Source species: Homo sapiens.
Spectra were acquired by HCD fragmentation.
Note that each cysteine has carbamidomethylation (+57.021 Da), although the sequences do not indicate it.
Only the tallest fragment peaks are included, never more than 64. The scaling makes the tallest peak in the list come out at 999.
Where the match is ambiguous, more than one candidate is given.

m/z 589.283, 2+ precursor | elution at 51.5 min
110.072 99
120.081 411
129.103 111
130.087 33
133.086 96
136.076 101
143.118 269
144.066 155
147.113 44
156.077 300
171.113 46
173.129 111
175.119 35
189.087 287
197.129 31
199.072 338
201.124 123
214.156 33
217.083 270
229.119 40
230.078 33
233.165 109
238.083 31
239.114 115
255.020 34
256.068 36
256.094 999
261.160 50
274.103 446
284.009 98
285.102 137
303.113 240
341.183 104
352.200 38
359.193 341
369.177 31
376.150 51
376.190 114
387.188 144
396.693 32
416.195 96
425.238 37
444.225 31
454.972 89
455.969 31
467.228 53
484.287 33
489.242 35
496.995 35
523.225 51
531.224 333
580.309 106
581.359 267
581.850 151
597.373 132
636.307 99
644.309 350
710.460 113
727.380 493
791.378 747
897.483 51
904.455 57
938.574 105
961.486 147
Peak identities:
156.077,y1
303.113,y2
416.195,y3
531.224,y4
644.309,y5
791.378,y6
904.455,y7
961.486,y8
217.083,b2
274.103,b3
387.188,b4
239.114,y2-CH4SO
285.102,y2-H2O
352.200,y3-CH4SO
467.228,y4-CH4SO
580.309,y5-CH4SO
727.380,y6-CH4SO
897.483,y8-CH4SO
199.072,b2-H2O
256.094,b3-H2O
369.177,b4-H2O
189.087,a2
359.193,a4
143.118,int. GI-CO
171.113,int. GI
201.124,int. LD-CO
229.119,int. LD
233.165,int. IF-CO
261.160,int. IF
376.190,int. FLD
489.242,int. LDLM[+15.9949]
110.072,imm H
120.081,imm F
Likeliest peptide: DTGIFLDLM[+15.9949]H (confident)
Mods: oxidation on M9; Chemical formula: C52H80N12O17S; Calculated mass: 1176.5485 Da; Share of listed intensity explained: 76%; Backbone bonds with an ion: 8 of 9; Protein's organism: Homo sapiens; Residues the ladder does not order: D1-T2